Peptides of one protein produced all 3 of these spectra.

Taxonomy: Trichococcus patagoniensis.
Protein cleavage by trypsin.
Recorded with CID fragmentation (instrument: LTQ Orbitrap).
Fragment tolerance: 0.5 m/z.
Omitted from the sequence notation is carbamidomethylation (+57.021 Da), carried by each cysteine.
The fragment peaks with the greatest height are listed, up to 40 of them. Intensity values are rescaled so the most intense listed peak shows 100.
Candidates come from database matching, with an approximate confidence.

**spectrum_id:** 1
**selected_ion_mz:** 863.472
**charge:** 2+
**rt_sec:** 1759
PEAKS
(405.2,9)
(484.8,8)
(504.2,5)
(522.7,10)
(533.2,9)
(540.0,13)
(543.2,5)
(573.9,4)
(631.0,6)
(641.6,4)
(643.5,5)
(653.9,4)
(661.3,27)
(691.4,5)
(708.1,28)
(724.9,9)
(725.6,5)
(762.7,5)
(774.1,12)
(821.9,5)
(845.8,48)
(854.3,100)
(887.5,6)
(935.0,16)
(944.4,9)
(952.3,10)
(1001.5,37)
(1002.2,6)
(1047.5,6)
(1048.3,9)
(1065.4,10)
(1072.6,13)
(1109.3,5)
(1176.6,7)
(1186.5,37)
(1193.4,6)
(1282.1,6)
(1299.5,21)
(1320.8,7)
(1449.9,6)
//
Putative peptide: QAQVLNAGGIIQQETR
Reliability: very high
Fragment annotation:
m/z 405.2: y3 +ETR
m/z 533.2: y4 +Q
m/z 661.3: y5 +Q
m/z 774.1: y6 +I
m/z 887.5: y7 +I
m/z 944.4: y8 +G
m/z 1001.5: y9 +G
m/z 1072.6: y10 +A
m/z 1186.5: y11 +N
m/z 1299.5: y12 +L
m/z 540.0: b5
m/z 952.3: b10
m/z 1065.4: b11 +I
m/z 1193.4: b12 +Q
m/z 708.1: b7-17
m/z 1047.5: b11-18
m/z 1048.3: b11-17
m/z 1176.6: b12-17
m/z 854.3: p-18^2+

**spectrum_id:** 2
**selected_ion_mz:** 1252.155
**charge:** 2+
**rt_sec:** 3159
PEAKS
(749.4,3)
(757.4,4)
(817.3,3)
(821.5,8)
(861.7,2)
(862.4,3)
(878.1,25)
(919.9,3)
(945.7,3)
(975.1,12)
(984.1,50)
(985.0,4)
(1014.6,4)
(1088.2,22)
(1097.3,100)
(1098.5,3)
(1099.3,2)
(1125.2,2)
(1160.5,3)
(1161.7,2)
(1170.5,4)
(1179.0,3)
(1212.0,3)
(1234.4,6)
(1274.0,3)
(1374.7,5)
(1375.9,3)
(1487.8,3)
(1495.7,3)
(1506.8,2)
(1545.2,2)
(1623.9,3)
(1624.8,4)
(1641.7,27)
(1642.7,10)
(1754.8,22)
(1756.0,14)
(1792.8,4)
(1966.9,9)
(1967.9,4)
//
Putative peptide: YFPEPDLPGLTISQEWIDRVK
Reliability: very high
Fragment annotation:
m/z 945.7: y7
m/z 1160.5: y9 +SQ
m/z 1374.7: y11 +TI
m/z 1487.8: y12 +L
m/z 1641.7: y14 +PG
m/z 821.5: y14^2+
m/z 1754.8: y15 +L
m/z 878.1: y15^2+
m/z 1966.9: y17 +PD
m/z 984.1: y17^2+
m/z 1097.3: y19^2+ +PE
m/z 749.4: b6
m/z 862.4: b7 +L
m/z 1179.0: b20^2+
m/z 1623.9: y14-18
m/z 1624.8: y14-17
m/z 975.1: y17-18^2+
m/z 1088.2: y19-18^2+
m/z 1161.7: y9 isotope
m/z 1375.9: y11 isotope
m/z 1642.7: y14 isotope
m/z 1967.9: y17 isotope

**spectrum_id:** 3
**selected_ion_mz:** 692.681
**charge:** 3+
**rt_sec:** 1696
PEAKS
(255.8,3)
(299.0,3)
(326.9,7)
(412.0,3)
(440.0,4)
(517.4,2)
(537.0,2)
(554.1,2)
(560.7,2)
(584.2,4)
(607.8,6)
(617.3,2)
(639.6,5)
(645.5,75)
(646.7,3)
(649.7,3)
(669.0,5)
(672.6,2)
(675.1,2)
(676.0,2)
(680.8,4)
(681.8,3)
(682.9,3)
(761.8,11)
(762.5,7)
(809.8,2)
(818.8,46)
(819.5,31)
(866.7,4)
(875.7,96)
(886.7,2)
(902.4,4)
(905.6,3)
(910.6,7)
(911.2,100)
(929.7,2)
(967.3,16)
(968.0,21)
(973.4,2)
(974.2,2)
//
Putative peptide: AALALNCEISTETHFDRK
Reliability: very high
Fragment annotation:
m/z 560.7: y9^2+
m/z 617.3: y10^2+ +I
m/z 761.8: y12^2+ +CE
m/z 818.8: y13^2+ +N
m/z 875.7: y14^2+ +L
m/z 911.2: y15^2+ +A
m/z 967.3: y16^2+ +L
m/z 645.5: y16^3+
m/z 255.8: b3 +AAL
m/z 326.9: b4 +A
m/z 440.0: b5 +L
m/z 554.1: b6 +N
m/z 537.0: b6-17

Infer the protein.
Aspartyl/glutamyl-tRNA(Asn/Gln) amidotransferase subunit B (gatB, A0A2T5IMB8).

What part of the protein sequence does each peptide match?
AALALNCEISTETHFDRK (62-79), QAQVLNAGGIIQQETR (232-247), YFPEPDLPGLTISQEWIDRVK (270-290).

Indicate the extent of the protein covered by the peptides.
55 of 476 amino acid residues (12%).